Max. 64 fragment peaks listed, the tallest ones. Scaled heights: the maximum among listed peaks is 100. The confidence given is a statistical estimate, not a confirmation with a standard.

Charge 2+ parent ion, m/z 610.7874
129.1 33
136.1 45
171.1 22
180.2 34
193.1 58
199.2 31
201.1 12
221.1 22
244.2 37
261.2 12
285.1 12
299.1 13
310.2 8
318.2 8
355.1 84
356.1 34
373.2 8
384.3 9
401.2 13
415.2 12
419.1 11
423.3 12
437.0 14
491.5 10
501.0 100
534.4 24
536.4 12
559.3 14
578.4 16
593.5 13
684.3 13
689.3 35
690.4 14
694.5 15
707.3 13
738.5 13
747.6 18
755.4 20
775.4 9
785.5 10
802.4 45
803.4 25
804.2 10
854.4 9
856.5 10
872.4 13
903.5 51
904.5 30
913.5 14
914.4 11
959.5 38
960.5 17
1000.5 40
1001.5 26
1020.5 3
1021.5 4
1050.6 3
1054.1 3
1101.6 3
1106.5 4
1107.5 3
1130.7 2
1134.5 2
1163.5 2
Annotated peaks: y3 at 423.3; y5 at 689.3; y6 at 802.4; y7 at 903.5; y8 at 1000.5; y8++ at 501.0; y9 at 1163.5; b2 at 221.1; b3 at 318.2; b4 at 419.1; y1-H2O at 129.1; b4-H2O at 401.2; a2 at 193.1; imm. Y at 136.1; y5 M+1 at 690.4; y6 M+1 at 803.4; y7 M+1 at 904.5; y8 M+1 at 1001.5
Interpretation: GYPTICYFEK
Chance of being right: 99%
PTMs: none
Elemental formula: C58H81N11O16S
Bond coverage: 6 of 9
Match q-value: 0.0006
Taxon: Mus musculus
Precursor neutral mass: 1219.560 Da
Stretches of unproven order: C6-Y7, F8-K10

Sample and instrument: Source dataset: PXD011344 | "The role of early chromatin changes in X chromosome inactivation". This one is from Mus musculus. Experimental condition: strain: TX1072 female embryonic stem cell line or derived clone; material: embryonic stem cell nuclear extract; extract: anti-FLAG immunoprecipitation, on-bead digest. Proteins were proteolysed with trypsin. Mass spectrometer Orbitrap Fusion, fragmentation HCD. Low-resolution MS/MS; allow 0.5 m/z on fragment masses.